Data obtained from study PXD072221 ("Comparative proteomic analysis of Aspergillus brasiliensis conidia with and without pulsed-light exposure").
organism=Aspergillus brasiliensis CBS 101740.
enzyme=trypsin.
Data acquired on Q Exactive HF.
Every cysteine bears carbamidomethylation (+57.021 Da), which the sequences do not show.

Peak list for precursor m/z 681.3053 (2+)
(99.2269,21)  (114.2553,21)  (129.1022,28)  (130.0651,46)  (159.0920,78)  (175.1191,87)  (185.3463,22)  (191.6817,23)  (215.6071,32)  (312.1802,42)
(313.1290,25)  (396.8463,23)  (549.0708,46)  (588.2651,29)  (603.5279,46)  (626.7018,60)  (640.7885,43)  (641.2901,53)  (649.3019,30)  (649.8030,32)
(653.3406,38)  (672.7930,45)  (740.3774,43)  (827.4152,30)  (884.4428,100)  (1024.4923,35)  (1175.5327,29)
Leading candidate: WSGM[Oxidation]GSSGNAVHR
Confidence in the match: 0.99
Mods: oxidation on M4
Elemental formula: C55H84N20O19S
Error: +1.3 ppm
Bond coverage: 7 of 12
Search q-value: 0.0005
Observed mass: 1360.596 Da
Annotated peaks:
(99.2269,21)(n/a)  (114.2553,21)(n/a)  (129.1022,28)(n/a)  (130.0651,46)(n/a)  (159.0920,78)(immonium W)  (175.1191,87)(y1)  (185.3463,22)(n/a)  (191.6817,23)(n/a)  (215.6071,32)(n/a)  (312.1802,42)(y2)
(313.1290,25)(b3-18)  (396.8463,23)(n/a)  (549.0708,46)(n/a)  (588.2651,29)(y12^2)  (603.5279,46)(n/a)  (626.7018,60)(n/a)  (640.7885,43)(n/a)  (641.2901,53)(n/a)  (649.3019,30)(prec-64^2)  (649.8030,32)(prec-64^2 iso1)
(653.3406,38)(y6)  (672.7930,45)(prec-17^2)  (740.3774,43)(y7)  (827.4152,30)(y8)  (884.4428,100)(y9)  (1024.4923,35)(y11-64)  (1175.5327,29)(y12)